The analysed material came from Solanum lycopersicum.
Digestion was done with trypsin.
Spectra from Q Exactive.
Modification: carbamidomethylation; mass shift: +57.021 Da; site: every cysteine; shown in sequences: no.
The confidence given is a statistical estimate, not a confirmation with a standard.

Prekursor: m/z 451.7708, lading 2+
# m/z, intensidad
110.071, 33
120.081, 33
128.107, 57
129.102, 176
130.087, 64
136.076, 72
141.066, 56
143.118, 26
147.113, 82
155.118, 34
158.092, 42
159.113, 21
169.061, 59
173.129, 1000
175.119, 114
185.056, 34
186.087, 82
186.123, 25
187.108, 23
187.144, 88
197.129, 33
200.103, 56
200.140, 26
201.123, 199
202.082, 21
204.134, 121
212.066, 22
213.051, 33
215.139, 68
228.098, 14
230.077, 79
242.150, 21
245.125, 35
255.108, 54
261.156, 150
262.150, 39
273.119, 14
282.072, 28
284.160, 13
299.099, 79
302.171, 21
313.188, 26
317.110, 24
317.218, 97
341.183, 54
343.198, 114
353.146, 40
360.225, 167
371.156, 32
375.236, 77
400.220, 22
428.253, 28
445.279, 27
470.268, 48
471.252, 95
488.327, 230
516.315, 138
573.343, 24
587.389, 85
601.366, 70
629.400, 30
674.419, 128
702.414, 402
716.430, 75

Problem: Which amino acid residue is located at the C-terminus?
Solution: K, that is, lysine.

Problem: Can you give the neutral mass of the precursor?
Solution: Multiplying (m/z − 1.00728) by 2 gives a neutral mass of 901.527 Da.

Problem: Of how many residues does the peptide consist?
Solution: 9 residues long.

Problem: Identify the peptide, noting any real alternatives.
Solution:
#1 TVTIQVGGK (99%)

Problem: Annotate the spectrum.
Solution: a_2 = 173.129, y_7 = 702.414, b_2 = 201.123, y_1-H2O = 129.102, y_4 = 360.225, y_3 = 261.156, y_2 = 204.134, y_4-NH3 = 343.198, y_5-NH3 = 471.252, TI-CO internal = 187.144, y_1 = 147.113, y_6 = 601.366, TI internal = 215.139, y_1-NH3 = 130.087, TI-H2O internal = 197.129, y_2-H2O = 186.123, y_2-NH3 = 187.108, IQ internal = 242.150, b_3 = 302.171, b_3-H2O = 284.160
Likely also present: ANSLAQLGK [z=2] - b_2 = 186.087, b_3 = 273.119, y_3 = 317.218, y_4 = 445.279, y_5 = 516.315, y_6 = 629.400, y_7 = 716.430